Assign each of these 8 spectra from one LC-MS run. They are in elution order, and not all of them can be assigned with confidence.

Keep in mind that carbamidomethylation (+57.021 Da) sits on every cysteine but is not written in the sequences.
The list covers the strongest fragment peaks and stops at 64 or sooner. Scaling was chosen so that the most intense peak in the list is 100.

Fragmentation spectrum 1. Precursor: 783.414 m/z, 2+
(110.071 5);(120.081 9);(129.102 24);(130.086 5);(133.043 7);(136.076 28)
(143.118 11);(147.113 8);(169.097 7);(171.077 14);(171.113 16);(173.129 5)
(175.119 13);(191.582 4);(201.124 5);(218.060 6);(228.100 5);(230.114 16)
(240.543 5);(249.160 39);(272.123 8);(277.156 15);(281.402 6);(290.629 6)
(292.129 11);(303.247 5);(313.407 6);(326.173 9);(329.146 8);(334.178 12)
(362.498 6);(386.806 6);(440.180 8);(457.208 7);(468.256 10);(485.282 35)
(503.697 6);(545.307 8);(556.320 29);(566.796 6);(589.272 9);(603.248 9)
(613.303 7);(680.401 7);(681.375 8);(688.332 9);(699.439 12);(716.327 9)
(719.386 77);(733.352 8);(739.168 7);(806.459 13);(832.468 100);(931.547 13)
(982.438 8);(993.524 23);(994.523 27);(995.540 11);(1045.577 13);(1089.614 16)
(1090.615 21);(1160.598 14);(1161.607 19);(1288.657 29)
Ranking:
#1 IYGADNVIYAPAAAR at M+1, confident, 99%
Matched peaks: {"175.119": "y1 +R", "485.282": "y5", "556.320": "y6 +A", "719.386": "y7 +Y", "832.468": "y8 +I", "931.547": "y9 +V", "1045.577": "y10 +N", "1160.598": "y11 +D", "1288.657": "y13 +GA", "277.156": "b2 +IY", "334.178": "b3 +G", "733.352": "b7", "468.256": "y5-NH3", "716.327": "b7-NH3", "249.160": "a2", "169.097": "int. AP", "292.129": "int. YGA", "329.146": "int. DNV", "136.076": "Imm-Y", "1161.607": "y11 13C"}

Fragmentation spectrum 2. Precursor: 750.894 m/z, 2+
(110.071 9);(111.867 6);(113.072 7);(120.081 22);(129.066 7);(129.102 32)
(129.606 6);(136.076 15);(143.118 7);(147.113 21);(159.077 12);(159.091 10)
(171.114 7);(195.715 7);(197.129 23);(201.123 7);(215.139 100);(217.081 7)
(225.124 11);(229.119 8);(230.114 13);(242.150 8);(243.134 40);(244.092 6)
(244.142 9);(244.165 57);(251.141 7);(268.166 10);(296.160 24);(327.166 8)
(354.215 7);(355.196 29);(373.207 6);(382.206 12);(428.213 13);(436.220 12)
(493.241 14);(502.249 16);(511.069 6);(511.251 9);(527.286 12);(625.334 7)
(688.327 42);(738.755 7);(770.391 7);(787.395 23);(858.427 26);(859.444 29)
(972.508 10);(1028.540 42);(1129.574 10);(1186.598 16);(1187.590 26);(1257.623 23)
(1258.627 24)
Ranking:
#1 ELAGTGLAVWEEPK at M+1, confident, 99%
Matched peaks: {"147.113": "y1 +K", "244.165": "y2 +P", "373.207": "y3 +E", "502.249": "y4 +E", "688.327": "y5 +W", "787.395": "y6 +V", "858.427": "y7 +A", "1028.540": "y9 +GL", "1129.574": "y10 +T", "1186.598": "y11 +G", "1257.623": "y12 +A", "243.134": "b2 +EL", "129.102": "y1-H2O", "355.196": "y3-H2O", "225.124": "b2-H2O", "296.160": "b3-H2O", "511.251": "b6-H2O", "215.139": "a2", "129.066": "int. AG", "143.118": "int. GL-CO", "159.077": "int. GT", "171.114": "int. GL", "230.114": "int. AGT", "242.150": "int. LAG", "159.091": "Imm-W", "1258.627": "y12 13C"}

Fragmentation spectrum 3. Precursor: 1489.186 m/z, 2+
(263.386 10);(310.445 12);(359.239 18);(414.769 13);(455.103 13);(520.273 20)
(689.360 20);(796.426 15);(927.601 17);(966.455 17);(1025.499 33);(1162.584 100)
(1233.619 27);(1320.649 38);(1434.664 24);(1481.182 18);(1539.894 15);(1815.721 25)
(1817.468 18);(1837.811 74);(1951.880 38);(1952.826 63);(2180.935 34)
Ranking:
#1 KLYDYLNDNPECMSAPVNYTNDIAR at M+1, fairly confident, 90%
Matched peaks: {"359.239": "y3 +IAR", "689.360": "y6 +TND", "966.455": "y8 +NY", "1162.584": "y10 +PV", "1233.619": "y11 +A", "1320.649": "y12 +S", "1837.811": "y16", "1951.880": "y17 +N", "2180.935": "y19 +ND", "520.273": "b4", "796.426": "b6 +YL", "1025.499": "b8 +ND", "1434.664": "y13-NH3"}

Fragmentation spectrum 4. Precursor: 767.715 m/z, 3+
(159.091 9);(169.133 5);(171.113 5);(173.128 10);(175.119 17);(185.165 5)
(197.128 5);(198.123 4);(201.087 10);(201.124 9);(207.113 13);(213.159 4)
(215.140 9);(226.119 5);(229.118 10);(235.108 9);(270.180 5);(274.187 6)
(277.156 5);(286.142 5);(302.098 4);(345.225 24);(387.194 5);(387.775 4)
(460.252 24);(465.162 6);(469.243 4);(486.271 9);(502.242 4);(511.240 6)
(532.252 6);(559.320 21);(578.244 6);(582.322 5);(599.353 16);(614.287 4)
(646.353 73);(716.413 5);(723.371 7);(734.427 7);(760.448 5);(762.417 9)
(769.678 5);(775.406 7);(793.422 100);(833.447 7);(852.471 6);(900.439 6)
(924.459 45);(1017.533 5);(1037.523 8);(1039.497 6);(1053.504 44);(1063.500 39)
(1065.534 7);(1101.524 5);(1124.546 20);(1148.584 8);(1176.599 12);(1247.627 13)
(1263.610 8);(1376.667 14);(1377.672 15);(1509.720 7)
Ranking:
#1 SKGNVLYADDLAEMFSVDAVR at M+1, confident, 99%
Matched peaks: {"175.119": "y1 +R", "274.187": "y2 +V", "345.225": "y3 +A", "460.252": "y4 +D", "559.320": "y5 +V", "646.353": "y6 +S", "793.422": "y7 +F", "924.459": "y8 +M", "1053.504": "y9 +E", "1124.546": "y10 +A", "387.194": "b4", "486.271": "b5 +V", "599.353": "b6 +L", "762.417": "b7 +Y", "833.447": "b8 +A", "1063.500": "b10 +DD", "532.252": "b10(2+)", "1176.599": "b11 +L", "1247.627": "b12 +A", "1376.667": "b13 +E", "775.406": "y7-H2O", "198.123": "b2-H2O", "469.243": "b5-NH3", "582.322": "b6-NH3", "171.113": "int. AV", "185.165": "int. VL-CO", "201.087": "int. AE", "201.124": "int. DL-CO", "207.113": "int. YA-CO", "213.159": "int. VL", "229.118": "int. DL", "235.108": "int. YA", "277.156": "int. LY", "286.142": "int. VDA", "302.098": "int. ADD", "465.162": "int. YADD", "1377.672": "b13 13C"}

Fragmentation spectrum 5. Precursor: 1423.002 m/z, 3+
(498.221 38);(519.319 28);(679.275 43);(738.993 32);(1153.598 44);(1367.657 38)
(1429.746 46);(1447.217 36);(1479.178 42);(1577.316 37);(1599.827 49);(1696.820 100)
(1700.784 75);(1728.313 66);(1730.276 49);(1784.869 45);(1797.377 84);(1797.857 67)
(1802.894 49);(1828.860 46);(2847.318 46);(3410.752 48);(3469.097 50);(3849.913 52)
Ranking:
#1 EADFFSIGTNDLTGYTM[Oxidation]AADRGNSDVAYLYSAYNPAVLR at M+2, tentative, 55%
Matched peaks: {"1153.598": "y10", "1429.746": "y12 +YL", "1728.313": "y32(2+)", "1784.869": "y33(2+) +I", "679.275": "b6-H2O"}

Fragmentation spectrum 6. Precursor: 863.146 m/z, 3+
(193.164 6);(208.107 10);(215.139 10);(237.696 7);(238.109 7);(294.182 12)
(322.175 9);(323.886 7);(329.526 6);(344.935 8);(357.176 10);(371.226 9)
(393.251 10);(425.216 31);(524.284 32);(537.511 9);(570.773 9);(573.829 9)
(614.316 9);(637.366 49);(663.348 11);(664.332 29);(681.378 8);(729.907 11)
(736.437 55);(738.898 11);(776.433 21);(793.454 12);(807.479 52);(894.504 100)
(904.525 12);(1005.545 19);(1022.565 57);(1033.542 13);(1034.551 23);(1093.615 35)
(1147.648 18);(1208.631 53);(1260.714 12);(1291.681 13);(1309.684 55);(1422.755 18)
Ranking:
#1 QPIVNEIKELLTDAQSAVLVSYR at M+1, confident, 99%
Matched peaks: {"425.216": "y3 +SYR", "524.284": "y4 +V", "637.366": "y5 +L", "736.437": "y6 +V", "807.479": "y7 +A", "894.504": "y8 +S", "1022.565": "y9 +Q", "1093.615": "y10 +A", "1208.631": "y11 +D", "1309.684": "y12 +T", "1422.755": "y13 +L", "1005.545": "y9-NH3", "1291.681": "y12-H2O", "208.107": "b2-H2O", "322.175": "b3-NH3", "663.348": "b6-H2O", "664.332": "b6-NH3", "776.433": "b7-H2O", "904.525": "b8-H2O", "1034.551": "b9-NH3", "1147.648": "b10-NH3", "573.829": "b10-H2O(2+)", "1260.714": "b11-NH3", "681.378": "b12-NH3(2+)", "738.898": "b13-NH3(2+)", "215.139": "int. LT", "357.176": "int. NEI"}

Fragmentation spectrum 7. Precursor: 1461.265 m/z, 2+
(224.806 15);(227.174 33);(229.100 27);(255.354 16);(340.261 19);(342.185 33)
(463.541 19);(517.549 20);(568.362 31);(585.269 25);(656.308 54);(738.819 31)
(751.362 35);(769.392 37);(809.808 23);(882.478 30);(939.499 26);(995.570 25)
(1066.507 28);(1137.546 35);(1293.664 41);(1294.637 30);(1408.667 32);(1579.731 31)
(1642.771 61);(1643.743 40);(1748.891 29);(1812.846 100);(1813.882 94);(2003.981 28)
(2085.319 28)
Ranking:
#1 ILIPMINEAIGIYADGVASVEGIDTAM[Oxidation]K at M+1, fairly confident, 90%
Matched peaks: {"751.362": "y7", "1066.507": "y10 +SVE", "1137.546": "y11 +A", "1408.667": "y14 +DGV", "1642.771": "y16 +YA", "1812.846": "y18 +GI", "227.174": "b2 +IL", "340.261": "b3 +I", "568.362": "b5 +PM", "995.570": "b9", "342.185": "int. IPM", "585.269": "int. PMINE", "656.308": "int. PMINEA"}

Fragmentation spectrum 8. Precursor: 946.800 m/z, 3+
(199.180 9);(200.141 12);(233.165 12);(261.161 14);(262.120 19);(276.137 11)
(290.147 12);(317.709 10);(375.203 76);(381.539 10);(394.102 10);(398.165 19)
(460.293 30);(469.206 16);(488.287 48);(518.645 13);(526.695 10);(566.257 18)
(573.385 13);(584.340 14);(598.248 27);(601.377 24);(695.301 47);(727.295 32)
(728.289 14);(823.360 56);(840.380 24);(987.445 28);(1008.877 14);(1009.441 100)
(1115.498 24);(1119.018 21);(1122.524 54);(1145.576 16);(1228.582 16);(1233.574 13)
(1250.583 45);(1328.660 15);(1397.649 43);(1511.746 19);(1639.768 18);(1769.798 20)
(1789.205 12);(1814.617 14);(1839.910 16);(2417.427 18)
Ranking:
#1 IFNILPGDQAEELFQLWQEFEDR at M+1, confident, 99%
Matched peaks: {"290.147": "y2 +DR", "566.257": "y4 +FE", "695.301": "y5 +E", "823.360": "y6 +Q", "1009.441": "y7 +W", "1122.524": "y8 +L", "1250.583": "y9 +Q", "1397.649": "y10 +F", "1639.768": "y12 +EL", "1119.018": "y18(2+)", "261.161": "b2 +IF", "375.203": "b3 +N", "488.287": "b4 +I", "601.377": "b5 +L", "584.340": "b5-NH3", "233.165": "a2", "460.293": "a4", "262.120": "int. FN", "276.137": "int. FQ", "398.165": "int. PGDQ", "469.206": "int. PGDQA", "598.248": "int. PGDQAE"}

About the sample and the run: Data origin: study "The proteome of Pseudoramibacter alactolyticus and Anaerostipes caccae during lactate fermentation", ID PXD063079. The study's record names Anaerostipes caccae and Pseudoramibacter alactolyticus. Sample conditions: material: cells; time: mid-exponential phase. Proteins were cut into peptides with trypsin. Spectra were recorded on Q Exactive using HCD fragmentation.